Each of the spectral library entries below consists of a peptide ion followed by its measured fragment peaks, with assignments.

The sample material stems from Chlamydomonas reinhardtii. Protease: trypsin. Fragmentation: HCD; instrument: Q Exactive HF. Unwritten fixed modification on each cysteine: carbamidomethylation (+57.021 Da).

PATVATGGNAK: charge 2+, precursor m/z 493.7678
110.072	23	?
115.087	19	?
129.102	29	y1-H2O
130.086	14	y1-NH3
136.076	100	?
141.102	94	a2
143.082	32	?
147.113	29	y1
156.076	11	?
159.076	12	internal TG
166.061	10	?
169.097	95	b2
173.129	14	?
175.119	39	?
193.097	11	?
214.119	22	?
218.150	11	y2
221.092	27	?
237.135	10	?
252.134	29	b3-H2O
270.145	45	b3
305.158	36	?
323.208	12	?
333.670	21	?
351.204	10	b4-H2O
375.188	18	?
383.215	24	?
403.699	17	?
426.244	13	?
446.237	23	y5
512.258	15	?
547.283	43	y6
609.310	32	?
618.320	69	y7
666.330	44	?
717.386	24	y8
767.378	16	?
818.436	43	y9
824.400	29	?
889.473	26	y10
Posterior probability: 99%

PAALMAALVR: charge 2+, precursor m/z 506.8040
101.071	14	?
104.053	63	imm M
110.072	14	?
120.081	46	?
129.103	35	?
130.050	38	?
136.076	94	?
141.102	81	a2
147.077	45	?
157.133	25	?
167.056	23	?
169.097	98	b2
175.119	64	y1
187.144	100	?
197.129	17	?
201.123	18	?
218.114	21	?
222.096	40	?
237.123	18	?
240.135	80	b3
245.077	23	?
267.115	72	?
301.060	20	?
330.166	15	?
353.216	13	b4
409.219	39	?
418.992	21	?
420.994	81	?
421.990	15	?
524.245	32	?
529.347	37	y5
652.342	37	?
660.388	61	y6
765.425	16	?
773.465	39	y7
844.505	73	y8
894.464	14	?
915.539	46	y9
1009.500	47	?
1010.489	31	?
Posterior probability: 99%

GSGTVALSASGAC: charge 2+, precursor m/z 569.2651
116.017	4	?
120.081	83	?
129.103	4	?
133.043	18	imm C(cam)
145.061	4	b2
159.077	4	?
162.022	18	?
175.119	6	?
177.102	10	?
179.049	100	y1
205.097	14	?
216.098	8	internal ASG
228.098	5	?
235.108	5	?
250.086	19	y2
254.149	4	?
267.109	6	?
285.119	17	b4-H2O
287.136	4	internal ASGA
292.127	4	?
301.156	5	?
303.130	5	b4
307.108	9	y3
338.146	5	?
356.156	14	?
374.166	10	?
377.214	5	?
384.189	7	b5-H2O
394.140	12	y4
394.207	8	?
455.225	8	b6-H2O
487.247	4	?
496.252	8	?
514.274	9	?
552.203	4	y6
601.305	28	?
700.374	10	?
787.405	22	?
934.480	6	?
991.496	7	?
Posterior probability: 98%